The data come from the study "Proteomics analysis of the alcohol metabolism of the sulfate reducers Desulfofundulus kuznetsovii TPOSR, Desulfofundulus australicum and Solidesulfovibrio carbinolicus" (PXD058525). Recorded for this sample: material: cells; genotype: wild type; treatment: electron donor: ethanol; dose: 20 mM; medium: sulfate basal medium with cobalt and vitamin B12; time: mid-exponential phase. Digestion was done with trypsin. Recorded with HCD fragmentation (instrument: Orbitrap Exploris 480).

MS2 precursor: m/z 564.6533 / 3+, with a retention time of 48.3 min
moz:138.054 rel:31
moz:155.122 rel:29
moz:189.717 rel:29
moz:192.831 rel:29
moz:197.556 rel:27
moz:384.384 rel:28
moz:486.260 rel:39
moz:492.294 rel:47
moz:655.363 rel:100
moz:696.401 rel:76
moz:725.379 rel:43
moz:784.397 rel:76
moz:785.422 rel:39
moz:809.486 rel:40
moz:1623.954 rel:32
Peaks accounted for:
b4	486.260
y4	492.294
y5	655.363
b6	696.401
y6	784.397
b7	809.486
Candidate peptides:
- KEDIPLLVEYFLGR, 0.90
Mods: none; Formula: C80H126N18O22; Precursor mass error: +5.1 ppm; Backbone bonds with an ion: 6 of 13; Measured neutral mass: 1690.938 Da